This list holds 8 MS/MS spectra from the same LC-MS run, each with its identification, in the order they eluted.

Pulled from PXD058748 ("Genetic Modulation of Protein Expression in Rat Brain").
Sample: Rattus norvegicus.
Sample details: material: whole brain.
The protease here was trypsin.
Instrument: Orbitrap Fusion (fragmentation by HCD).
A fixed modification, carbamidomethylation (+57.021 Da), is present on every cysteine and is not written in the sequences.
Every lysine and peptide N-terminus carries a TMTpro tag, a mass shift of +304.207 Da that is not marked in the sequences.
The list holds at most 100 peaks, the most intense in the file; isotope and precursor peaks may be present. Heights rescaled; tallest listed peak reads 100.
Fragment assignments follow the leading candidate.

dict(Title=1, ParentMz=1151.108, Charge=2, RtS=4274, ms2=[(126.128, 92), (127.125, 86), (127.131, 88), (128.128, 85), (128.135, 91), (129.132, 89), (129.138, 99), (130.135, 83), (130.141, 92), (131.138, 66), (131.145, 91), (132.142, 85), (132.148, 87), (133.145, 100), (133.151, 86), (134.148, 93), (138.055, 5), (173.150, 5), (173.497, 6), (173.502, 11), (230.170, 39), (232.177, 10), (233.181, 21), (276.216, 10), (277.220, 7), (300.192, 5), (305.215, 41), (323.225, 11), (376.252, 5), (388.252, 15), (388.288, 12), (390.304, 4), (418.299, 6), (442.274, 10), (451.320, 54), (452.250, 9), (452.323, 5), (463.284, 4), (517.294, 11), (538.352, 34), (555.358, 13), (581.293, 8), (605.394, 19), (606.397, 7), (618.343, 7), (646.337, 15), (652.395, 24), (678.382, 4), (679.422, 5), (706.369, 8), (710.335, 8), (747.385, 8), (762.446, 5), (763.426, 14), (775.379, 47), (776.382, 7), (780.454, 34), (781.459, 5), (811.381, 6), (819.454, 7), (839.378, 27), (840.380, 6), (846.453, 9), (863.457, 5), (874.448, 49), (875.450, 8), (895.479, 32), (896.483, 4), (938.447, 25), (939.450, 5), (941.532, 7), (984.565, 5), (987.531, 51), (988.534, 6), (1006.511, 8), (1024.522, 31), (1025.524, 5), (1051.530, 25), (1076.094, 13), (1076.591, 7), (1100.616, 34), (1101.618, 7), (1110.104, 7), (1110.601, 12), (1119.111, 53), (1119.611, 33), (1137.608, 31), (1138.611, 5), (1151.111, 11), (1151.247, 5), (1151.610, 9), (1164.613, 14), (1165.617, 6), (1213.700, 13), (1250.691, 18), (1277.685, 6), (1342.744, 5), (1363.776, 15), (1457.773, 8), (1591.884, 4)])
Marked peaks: y1 = 451.320; y2 = 538.352; y3 = 652.395; y4 = 780.454; y5 = 895.479; y6 = 1024.522; y7 = 1137.608; y8 = 1250.691; y9 = 1363.776; y11 = 1591.884; b1 = 452.250; b2 = 581.293; b3 = 710.335; b4 = 839.378; b5 = 938.447; b6 = 1051.530; b7 = 1164.613; y4-H2O = 762.446; y4-NH3 = 763.426; y6-H2O = 1006.511; b2-CH4SO = 517.294; b3-CH4SO = 646.337; b4-CH4SO = 775.379; b5-CH4SO = 874.448; b6-CH4SO = 987.531; b7-CH4SO = 1100.616; b8-CH4SO = 1213.700; b9-CH4SO = 1342.744; b10-CH4SO = 1457.773; a4 = 811.381; prec-CH4SO²⁺ = 1119.111; prec²⁺ = 1151.111; cleaved tag = 305.215; tag reporter = 126.128; tag reporter = 127.125; tag reporter = 127.131; tag reporter = 128.128; tag reporter = 128.135; tag reporter = 129.132; tag reporter = 129.138; tag reporter = 130.135; tag reporter = 130.141; tag reporter = 131.138; tag reporter = 131.145; tag reporter = 132.142; tag reporter = 132.148; tag reporter = 133.145; tag reporter = 133.151; tag reporter = 134.148; y1 13C = 452.323; b4-CH4SO 13C = 776.382; y4 13C = 781.459; b4 13C = 840.380; b5-CH4SO 13C = 875.450; y5 13C = 896.483; b5 13C = 939.450; b6-CH4SO 13C = 988.534; y6 13C = 1025.524; b7-CH4SO 13C = 1101.618; prec-CH4SO²⁺ 13C = 1119.611; y7 13C = 1138.611; prec²⁺ 13C = 1151.610; b7 13C = 1165.617
What it could be:
* M(ox)EEEVLLLEDQNSK: high, 99%
Molecular formula: C86[13C]14H167N19[15N]4O35S
Calculated mass: 2300.2067 Da
Bonds covered: 13 of 13
Order not shown by the fragments: none

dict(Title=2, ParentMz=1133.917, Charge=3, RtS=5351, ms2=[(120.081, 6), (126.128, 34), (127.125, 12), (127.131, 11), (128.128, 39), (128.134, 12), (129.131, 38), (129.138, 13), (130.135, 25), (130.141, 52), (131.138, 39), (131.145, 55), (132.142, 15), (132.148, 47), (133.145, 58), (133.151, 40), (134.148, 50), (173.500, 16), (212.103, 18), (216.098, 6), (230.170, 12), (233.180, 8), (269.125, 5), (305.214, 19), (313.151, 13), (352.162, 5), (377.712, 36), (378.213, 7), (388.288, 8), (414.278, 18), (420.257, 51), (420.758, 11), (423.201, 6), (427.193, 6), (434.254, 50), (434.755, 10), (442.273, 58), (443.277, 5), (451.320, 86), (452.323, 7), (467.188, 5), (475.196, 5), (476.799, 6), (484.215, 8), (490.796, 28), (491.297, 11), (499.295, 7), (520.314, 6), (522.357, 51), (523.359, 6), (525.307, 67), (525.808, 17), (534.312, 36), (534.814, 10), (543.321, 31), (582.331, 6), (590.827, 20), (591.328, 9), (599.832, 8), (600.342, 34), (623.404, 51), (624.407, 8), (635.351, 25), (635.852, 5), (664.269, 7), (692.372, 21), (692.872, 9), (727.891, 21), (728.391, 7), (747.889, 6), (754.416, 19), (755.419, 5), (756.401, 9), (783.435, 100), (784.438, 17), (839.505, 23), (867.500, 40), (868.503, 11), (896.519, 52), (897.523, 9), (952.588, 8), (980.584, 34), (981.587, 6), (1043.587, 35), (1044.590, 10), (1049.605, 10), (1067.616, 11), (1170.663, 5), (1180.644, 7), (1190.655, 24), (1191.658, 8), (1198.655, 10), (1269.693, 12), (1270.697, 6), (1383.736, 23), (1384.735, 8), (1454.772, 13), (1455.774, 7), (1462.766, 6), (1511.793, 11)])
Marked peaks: y1 = 451.320; y2 = 522.357; y3 = 623.404; y4 = 783.435; y5 = 896.519; y6 = 1043.587; y7 = 1190.655; y10 = 1462.766; b1 = 442.273; b2 = 543.321; b3 = 600.342; b5 = 754.416; b5²⁺ = 377.712; b6 = 867.500; b6²⁺ = 434.254; b7 = 980.584; b7²⁺ = 490.796; b8 = 1067.616; b8²⁺ = 534.312; b9 = 1198.655; b9²⁺ = 599.832; b10 = 1269.693; b10²⁺ = 635.351; b11 = 1383.736; b11²⁺ = 692.372; b12 = 1454.772; b12²⁺ = 727.891; b13 = 1511.793; b13²⁺ = 756.401; b2-H2O = 525.307; b3-H2O = 582.331; b8-H2O = 1049.605; b9-H2O = 1180.644; b9-H2O²⁺ = 590.827; b13-NH3²⁺ = 747.889; a1 = 414.278; a6 = 839.505; a7 = 952.588; a9 = 1170.663; internal PN = 212.103; internal NT = 216.098; internal GPN = 269.125; internal PNT = 313.151; internal QFF = 423.201; internal PNTN = 427.193; internal PNTNG = 484.215; imm. F = 120.081; cleaved tag = 305.214; tag reporter = 126.128; tag reporter = 127.125; tag reporter = 127.131; tag reporter = 128.128; tag reporter = 128.134; tag reporter = 129.131; tag reporter = 129.138; tag reporter = 130.135; tag reporter = 130.141; tag reporter = 131.138; tag reporter = 131.145; tag reporter = 132.142; tag reporter = 132.148; tag reporter = 133.145; tag reporter = 133.151; tag reporter = 134.148; b5²⁺ 13C = 378.213; b6²⁺ 13C = 434.755; b1 13C = 443.277; y1 13C = 452.323; b7²⁺ 13C = 491.297; y2 13C = 523.359; b8²⁺ 13C = 534.814; b9-H2O²⁺ 13C = 591.328; y3 13C = 624.407; b10²⁺ 13C = 635.852; b11²⁺ 13C = 692.872; b12²⁺ 13C = 728.391; b5 13C = 755.419; y4 13C = 784.438; b6 13C = 868.503; y5 13C = 897.523; b7 13C = 981.587; y6 13C = 1044.590; y7 13C = 1191.658; b10 13C = 1270.697; b11 13C = 1384.735; b12 13C = 1455.774
What it could be:
* HTGPGILSMANAGPNTNGSQFFICTAK: high, 99%
Molecular formula: C136[13C]14H237N37[15N]4O44S2
Calculated mass: 3398.7361 Da
Bonds covered: 20 of 26
Order not shown by the fragments: P4-G5, P14-N17, G18-Q20

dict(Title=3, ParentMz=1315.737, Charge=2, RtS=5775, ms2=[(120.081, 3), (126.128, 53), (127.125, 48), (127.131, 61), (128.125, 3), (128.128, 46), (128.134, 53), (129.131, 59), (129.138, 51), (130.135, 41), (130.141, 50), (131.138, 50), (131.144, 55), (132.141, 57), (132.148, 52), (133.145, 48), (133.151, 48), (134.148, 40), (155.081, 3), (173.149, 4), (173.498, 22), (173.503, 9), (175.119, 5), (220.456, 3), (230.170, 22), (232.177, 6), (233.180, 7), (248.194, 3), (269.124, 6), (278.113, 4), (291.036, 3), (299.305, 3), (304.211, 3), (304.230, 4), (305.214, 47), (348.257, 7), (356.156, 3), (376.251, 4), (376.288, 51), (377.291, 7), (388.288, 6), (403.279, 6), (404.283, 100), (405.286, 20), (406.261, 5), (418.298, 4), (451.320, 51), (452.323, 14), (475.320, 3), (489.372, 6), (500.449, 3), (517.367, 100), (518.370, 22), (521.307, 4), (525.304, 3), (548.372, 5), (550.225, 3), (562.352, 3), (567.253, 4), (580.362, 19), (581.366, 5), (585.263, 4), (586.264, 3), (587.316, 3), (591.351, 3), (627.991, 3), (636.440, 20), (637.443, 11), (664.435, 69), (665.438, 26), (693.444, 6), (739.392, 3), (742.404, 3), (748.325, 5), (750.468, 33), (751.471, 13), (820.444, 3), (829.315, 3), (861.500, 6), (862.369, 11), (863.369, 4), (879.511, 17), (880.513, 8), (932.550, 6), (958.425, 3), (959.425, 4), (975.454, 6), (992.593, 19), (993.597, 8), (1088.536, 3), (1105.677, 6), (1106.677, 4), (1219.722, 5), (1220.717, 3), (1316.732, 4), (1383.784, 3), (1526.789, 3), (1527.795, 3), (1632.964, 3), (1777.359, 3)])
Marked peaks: y1 = 451.320; y2 = 580.362; y3 = 693.444; y4 = 750.468; y5 = 879.511; y6 = 992.593; y7 = 1105.677; y8 = 1219.722; b1 = 404.283; b2 = 517.367; b3 = 664.435; b6 = 932.550; y2-H2O = 562.352; y5-H2O = 861.500; a1 = 376.288; a2 = 489.372; a3 = 636.440; internal PG = 155.081; internal PGN = 269.124; internal YN = 278.113; internal PGNS = 356.156; internal PGNSTQ = 585.263; imm. F = 120.081; cleaved tag = 305.214; tag reporter = 126.128; tag reporter = 127.125; tag reporter = 127.131; tag reporter = 128.125; tag reporter = 128.128; tag reporter = 128.134; tag reporter = 129.131; tag reporter = 129.138; tag reporter = 130.135; tag reporter = 130.141; tag reporter = 131.138; tag reporter = 131.144; tag reporter = 132.141; tag reporter = 132.148; tag reporter = 133.145; tag reporter = 133.151; tag reporter = 134.148; a1 13C = 377.291; b1 13C = 405.286; y1 13C = 452.323; b2 13C = 518.370; y2 13C = 581.366; internal PGNSTQ 13C = 586.264; a3 13C = 637.443; b3 13C = 665.438; y4 13C = 751.471; y5 13C = 880.513; y6 13C = 993.597; y7 13C = 1106.677; y8 13C = 1220.717
What it could be:
* VLFPGNSTQYNILEGLEK: high, 99%
Molecular formula: C108[13C]14H194N24[15N]4O35
Calculated mass: 2629.4612 Da
Bonds covered: 12 of 17
Order not shown by the fragments: P4-N6, S7-Y10

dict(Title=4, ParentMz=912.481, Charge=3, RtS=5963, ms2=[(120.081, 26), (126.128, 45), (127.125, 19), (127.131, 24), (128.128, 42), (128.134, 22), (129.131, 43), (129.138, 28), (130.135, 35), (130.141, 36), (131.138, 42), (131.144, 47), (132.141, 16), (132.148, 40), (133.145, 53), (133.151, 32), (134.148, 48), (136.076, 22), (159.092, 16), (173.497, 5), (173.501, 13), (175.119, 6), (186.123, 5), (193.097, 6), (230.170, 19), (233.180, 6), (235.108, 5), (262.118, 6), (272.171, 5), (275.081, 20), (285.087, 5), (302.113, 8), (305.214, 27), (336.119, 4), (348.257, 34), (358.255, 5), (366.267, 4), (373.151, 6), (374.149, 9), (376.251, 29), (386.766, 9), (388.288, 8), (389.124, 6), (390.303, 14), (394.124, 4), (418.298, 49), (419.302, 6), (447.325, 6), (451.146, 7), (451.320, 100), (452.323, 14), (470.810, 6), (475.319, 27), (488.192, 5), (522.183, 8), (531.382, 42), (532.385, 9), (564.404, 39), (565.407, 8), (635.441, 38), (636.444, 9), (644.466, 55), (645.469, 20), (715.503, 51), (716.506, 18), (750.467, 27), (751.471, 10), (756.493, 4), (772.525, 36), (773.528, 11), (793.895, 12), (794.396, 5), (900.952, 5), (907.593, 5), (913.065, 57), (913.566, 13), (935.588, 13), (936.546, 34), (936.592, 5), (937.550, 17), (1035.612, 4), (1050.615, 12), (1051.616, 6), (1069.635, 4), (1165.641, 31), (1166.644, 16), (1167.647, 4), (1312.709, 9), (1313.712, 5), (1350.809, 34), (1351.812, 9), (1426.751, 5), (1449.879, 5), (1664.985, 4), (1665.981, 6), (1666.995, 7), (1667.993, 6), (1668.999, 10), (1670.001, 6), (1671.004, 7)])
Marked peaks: y1 = 451.320; y2 = 564.404; y3 = 635.441; y4 = 750.467; y5 = 936.546; y6 = 1035.612; b1 = 418.298; b2 = 531.382; b3 = 644.466; b4 = 715.503; b5 = 772.525; b6 = 935.588; b7 = 1050.615; b8 = 1165.641; b9 = 1312.709; b10 = 1426.751; a1 = 390.303; a6 = 907.593; internal FN = 262.118; internal NC = 275.081; internal WD = 302.113; internal GYD = 336.119; internal WDA = 373.151; internal CNV = 374.149; internal NCN = 389.124; internal YDD = 394.124; internal GYDD = 451.146; internal NCNV = 488.192; imm. F = 120.081; imm. Y = 136.076; imm. W = 159.092; cleaved tag = 305.214; tag reporter = 126.128; tag reporter = 127.125; tag reporter = 127.131; tag reporter = 128.128; tag reporter = 128.134; tag reporter = 129.131; tag reporter = 129.138; tag reporter = 130.135; tag reporter = 130.141; tag reporter = 131.138; tag reporter = 131.144; tag reporter = 132.141; tag reporter = 132.148; tag reporter = 133.145; tag reporter = 133.151; tag reporter = 134.148; b1 13C = 419.302; y1 13C = 452.323; b2 13C = 532.385; y2 13C = 565.407; y3 13C = 636.444; b3 13C = 645.469; b4 13C = 716.506; y4 13C = 751.471; b5 13C = 773.528; b6 13C = 936.592; y5 13C = 937.550; b7 13C = 1051.616; b8 13C = 1166.644; b8 13C2 = 1167.647; b9 13C = 1313.712
What it could be:
* LLLAGYDDFNCNVWDALK: high, 99%
Molecular formula: C113[13C]14H193N25[15N]4O35S
Calculated mass: 2734.4286 Da
Bonds covered: 16 of 17
Order not shown by the fragments: C11-N12

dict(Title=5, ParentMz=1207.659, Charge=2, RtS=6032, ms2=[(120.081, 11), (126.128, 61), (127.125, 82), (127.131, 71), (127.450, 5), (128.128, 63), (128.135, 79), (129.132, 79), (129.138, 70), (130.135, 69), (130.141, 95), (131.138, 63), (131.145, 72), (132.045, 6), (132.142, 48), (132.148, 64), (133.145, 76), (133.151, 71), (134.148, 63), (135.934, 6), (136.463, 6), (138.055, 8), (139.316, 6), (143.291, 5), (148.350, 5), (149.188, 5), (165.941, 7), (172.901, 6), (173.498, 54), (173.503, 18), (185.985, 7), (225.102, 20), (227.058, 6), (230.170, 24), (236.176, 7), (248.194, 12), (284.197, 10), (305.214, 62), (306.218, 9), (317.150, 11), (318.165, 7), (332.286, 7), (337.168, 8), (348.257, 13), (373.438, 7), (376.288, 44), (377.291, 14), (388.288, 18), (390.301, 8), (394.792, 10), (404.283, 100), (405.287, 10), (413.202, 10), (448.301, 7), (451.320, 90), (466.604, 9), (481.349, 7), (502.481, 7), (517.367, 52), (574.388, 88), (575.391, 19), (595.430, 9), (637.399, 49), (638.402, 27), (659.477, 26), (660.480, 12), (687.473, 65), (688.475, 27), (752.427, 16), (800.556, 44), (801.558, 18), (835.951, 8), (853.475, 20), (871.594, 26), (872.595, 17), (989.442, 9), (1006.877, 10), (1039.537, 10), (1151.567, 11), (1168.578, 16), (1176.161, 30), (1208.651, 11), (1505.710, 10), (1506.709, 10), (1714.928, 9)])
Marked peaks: y1 = 451.320; y2 = 637.399; y3 = 752.427; y4 = 853.475; y6 = 1039.537; y7 = 1168.578; b1 = 404.283; b2 = 517.367; b3 = 574.388; b4 = 687.473; b5 = 800.556; b6 = 871.594; a1 = 376.288; a4 = 659.477; internal LGI = 284.197; cleaved tag = 305.214; tag reporter = 126.128; tag reporter = 127.125; tag reporter = 127.131; tag reporter = 128.128; tag reporter = 128.135; tag reporter = 129.132; tag reporter = 129.138; tag reporter = 130.135; tag reporter = 130.141; tag reporter = 131.138; tag reporter = 131.145; tag reporter = 132.142; tag reporter = 132.148; tag reporter = 133.145; tag reporter = 133.151; tag reporter = 134.148; cleaved tag 13C = 306.218; a1 13C = 377.291; b1 13C = 405.287; b3 13C = 575.391; y2 13C = 638.402; a4 13C = 660.480; b4 13C = 688.475; b5 13C = 801.558; b6 13C = 872.595
What it could be:
* VLGILAM(ox)IDEGETDWK: high, 99%
Molecular formula: C96[13C]14H178N20[15N]4O33S
Calculated mass: 2413.3060 Da
Bonds covered: 12 of 15
Order not shown by the fragments: M7-D9, G11-E12

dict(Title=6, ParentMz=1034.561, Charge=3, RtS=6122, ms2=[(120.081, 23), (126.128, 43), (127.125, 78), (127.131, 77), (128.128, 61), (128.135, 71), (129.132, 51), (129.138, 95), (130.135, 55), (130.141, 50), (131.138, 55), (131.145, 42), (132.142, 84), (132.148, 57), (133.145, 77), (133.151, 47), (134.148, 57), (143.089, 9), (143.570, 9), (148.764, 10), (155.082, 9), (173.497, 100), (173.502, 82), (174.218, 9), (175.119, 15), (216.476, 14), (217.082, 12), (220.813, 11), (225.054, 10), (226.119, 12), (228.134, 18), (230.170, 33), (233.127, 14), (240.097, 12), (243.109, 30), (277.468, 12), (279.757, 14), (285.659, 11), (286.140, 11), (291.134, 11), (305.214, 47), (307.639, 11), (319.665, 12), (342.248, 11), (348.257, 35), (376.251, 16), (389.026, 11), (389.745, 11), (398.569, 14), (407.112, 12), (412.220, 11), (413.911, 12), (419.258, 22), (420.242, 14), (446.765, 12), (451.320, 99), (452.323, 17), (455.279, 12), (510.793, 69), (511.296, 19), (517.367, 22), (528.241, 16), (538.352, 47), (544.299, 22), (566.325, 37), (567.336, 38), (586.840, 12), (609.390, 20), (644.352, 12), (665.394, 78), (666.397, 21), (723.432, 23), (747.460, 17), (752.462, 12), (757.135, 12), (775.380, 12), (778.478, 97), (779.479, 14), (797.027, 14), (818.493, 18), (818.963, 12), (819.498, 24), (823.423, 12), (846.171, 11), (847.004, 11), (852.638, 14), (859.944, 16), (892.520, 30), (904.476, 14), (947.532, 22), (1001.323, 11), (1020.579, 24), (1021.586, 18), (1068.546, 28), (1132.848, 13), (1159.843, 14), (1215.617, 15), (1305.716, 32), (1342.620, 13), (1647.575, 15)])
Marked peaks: y1 = 451.320; y2 = 538.352; y3 = 609.390; y4 = 723.432; y7 = 1068.546; y8 = 1215.617; b1 = 419.258; b2 = 566.325; b3 = 665.394; b4 = 778.478; b5 = 892.520; b6 = 1020.579; b9 = 1305.716; internal IGD = 286.140; imm. F = 120.081; cleaved tag = 305.214; tag reporter = 126.128; tag reporter = 127.125; tag reporter = 127.131; tag reporter = 128.128; tag reporter = 128.135; tag reporter = 129.132; tag reporter = 129.138; tag reporter = 130.135; tag reporter = 130.141; tag reporter = 131.138; tag reporter = 131.145; tag reporter = 132.142; tag reporter = 132.148; tag reporter = 133.145; tag reporter = 133.151; tag reporter = 134.148; y1 13C = 452.323; b3 13C = 666.397; b4 13C = 779.479; b6 13C = 1021.586
What it could be:
* NFVINQIGDILVQQFSEENASK: high, 99%
Molecular formula: C126[13C]14H223N31[15N]4O43
Calculated mass: 3100.6690 Da
Bonds covered: 13 of 21
Order not shown by the fragments: I7-D9, I10-Q14, S16-E18

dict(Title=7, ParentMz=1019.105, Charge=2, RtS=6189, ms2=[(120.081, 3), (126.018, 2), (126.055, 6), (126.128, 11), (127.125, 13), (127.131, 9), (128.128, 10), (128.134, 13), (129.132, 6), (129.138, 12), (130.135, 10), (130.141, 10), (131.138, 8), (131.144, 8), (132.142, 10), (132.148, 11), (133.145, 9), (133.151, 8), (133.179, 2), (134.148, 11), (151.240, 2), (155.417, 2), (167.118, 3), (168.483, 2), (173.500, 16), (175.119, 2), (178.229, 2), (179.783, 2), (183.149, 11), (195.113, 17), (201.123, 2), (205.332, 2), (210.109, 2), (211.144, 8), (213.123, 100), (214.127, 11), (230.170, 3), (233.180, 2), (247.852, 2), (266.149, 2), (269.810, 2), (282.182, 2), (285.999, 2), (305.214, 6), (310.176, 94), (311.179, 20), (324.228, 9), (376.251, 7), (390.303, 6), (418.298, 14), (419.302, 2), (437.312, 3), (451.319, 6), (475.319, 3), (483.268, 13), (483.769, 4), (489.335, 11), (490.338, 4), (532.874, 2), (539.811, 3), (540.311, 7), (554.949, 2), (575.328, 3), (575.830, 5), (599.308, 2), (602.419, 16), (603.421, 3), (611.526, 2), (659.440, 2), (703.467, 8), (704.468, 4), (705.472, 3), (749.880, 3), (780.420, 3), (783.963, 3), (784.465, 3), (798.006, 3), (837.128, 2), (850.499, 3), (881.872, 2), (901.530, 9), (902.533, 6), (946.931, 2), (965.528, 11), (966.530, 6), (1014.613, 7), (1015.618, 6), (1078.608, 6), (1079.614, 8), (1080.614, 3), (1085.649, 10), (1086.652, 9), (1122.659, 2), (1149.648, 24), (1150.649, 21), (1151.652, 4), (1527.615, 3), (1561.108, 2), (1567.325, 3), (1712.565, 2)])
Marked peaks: y2 = 213.123; y3 = 310.176; b1 = 418.298; b2 = 489.335; b3 = 602.419; b4 = 703.467; b5 = 850.499; b6 = 965.528; b7 = 1078.608; b8 = 1149.648; y2-H2O = 195.113; b6-CH4SO = 901.530; b7-CH4SO = 1014.613; b8-CH4SO = 1085.649; a1 = 390.303; internal PL-CO = 183.149; internal PL = 211.144; internal APP = 266.149; internal LAP = 282.182; internal PLL = 324.228; internal PLLL = 437.312; cleaved tag = 305.214; tag reporter = 126.128; tag reporter = 127.125; tag reporter = 127.131; tag reporter = 128.128; tag reporter = 128.134; tag reporter = 129.132; tag reporter = 129.138; tag reporter = 130.135; tag reporter = 130.141; tag reporter = 131.138; tag reporter = 131.144; tag reporter = 132.142; tag reporter = 132.148; tag reporter = 133.145; tag reporter = 133.151; tag reporter = 134.148; y2 13C = 214.127; y3 13C = 311.179; b1 13C = 419.302; b2 13C = 490.338; b3 13C = 603.421; b4 13C = 704.468; b4 13C2 = 705.472; b6-CH4SO 13C = 902.533; b6 13C = 966.530; b7-CH4SO 13C = 1015.618; b7 13C = 1079.614; b7 13C2 = 1080.614; b8-CH4SO 13C = 1086.652; b8 13C = 1150.649; b8 13C2 = 1151.652
What it could be:
* IALTM(ox)DLAPLLLAAPPP: high, 99%
Molecular formula: C89[13C]7H162N18[15N]2O25S
Calculated mass: 2036.1916 Da
Bonds covered: 10 of 16
Order not shown by the fragments: P9-A14

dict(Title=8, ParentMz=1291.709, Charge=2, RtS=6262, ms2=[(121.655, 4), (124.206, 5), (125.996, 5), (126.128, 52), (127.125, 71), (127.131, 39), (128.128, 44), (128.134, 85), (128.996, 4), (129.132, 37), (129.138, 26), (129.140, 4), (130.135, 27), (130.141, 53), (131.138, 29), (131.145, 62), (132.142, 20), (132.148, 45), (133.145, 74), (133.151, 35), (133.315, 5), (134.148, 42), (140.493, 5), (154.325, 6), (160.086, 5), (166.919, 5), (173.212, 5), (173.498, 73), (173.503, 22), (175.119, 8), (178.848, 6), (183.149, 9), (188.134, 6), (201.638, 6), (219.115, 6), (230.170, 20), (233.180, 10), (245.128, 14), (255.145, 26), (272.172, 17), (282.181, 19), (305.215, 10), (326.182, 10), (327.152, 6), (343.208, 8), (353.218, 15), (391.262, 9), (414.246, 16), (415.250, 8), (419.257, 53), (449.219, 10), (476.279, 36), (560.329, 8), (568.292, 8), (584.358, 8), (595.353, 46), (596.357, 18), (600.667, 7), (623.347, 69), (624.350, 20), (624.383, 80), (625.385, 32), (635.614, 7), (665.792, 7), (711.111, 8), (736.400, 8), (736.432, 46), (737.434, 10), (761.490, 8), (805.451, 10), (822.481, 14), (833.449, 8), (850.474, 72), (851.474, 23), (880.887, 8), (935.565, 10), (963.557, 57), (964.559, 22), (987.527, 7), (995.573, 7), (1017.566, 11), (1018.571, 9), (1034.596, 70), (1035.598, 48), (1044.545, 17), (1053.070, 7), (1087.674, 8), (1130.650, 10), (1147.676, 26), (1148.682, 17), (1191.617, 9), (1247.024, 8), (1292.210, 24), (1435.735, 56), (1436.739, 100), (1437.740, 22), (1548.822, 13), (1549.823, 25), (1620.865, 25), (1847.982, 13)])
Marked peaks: y1 = 175.119; y2 = 272.172; y3 = 343.208; y4 = 414.246; y6 = 624.383; y9 = 987.527; y10 = 1044.545; y11 = 1191.617; y13 = 1435.735; y14 = 1548.822; b1 = 419.257; b2 = 476.279; b3 = 623.347; b4 = 736.432; b5 = 850.474; b6 = 963.557; b7 = 1034.596; b8 = 1147.676; y2-NH3 = 255.145; y3-NH3 = 326.182; y7-NH3 = 736.400; b5-NH3 = 833.449; b7-NH3 = 1017.566; b8-NH3 = 1130.650; a1 = 391.262; a3 = 595.353; a5 = 822.481; a6 = 935.565; internal PF = 245.128; internal ALP = 282.181; internal PLAA = 353.218; internal PFFG = 449.219; cleaved tag = 305.215; tag reporter = 126.128; tag reporter = 127.125; tag reporter = 127.131; tag reporter = 128.128; tag reporter = 128.134; tag reporter = 129.132; tag reporter = 129.138; tag reporter = 129.140; tag reporter = 130.135; tag reporter = 130.141; tag reporter = 131.138; tag reporter = 131.145; tag reporter = 132.142; tag reporter = 132.148; tag reporter = 133.145; tag reporter = 133.151; tag reporter = 134.148; y4 13C = 415.250; a3 13C = 596.357; b3 13C = 624.350; y6 13C = 625.385; b4 13C = 737.434; b5 13C = 851.474; b6 13C = 964.559; b7-NH3 13C = 1018.571; b7 13C = 1035.598; b8 13C = 1148.682
What it could be:
* NGFLNLALPFFGFSEPLAAPR: high, 99%
Molecular formula: C118[13C]7H185N27[15N]2O30
Calculated mass: 2581.4018 Da
Bonds covered: 16 of 20
Order not shown by the fragments: P9-F10, F13-E15, P16-L17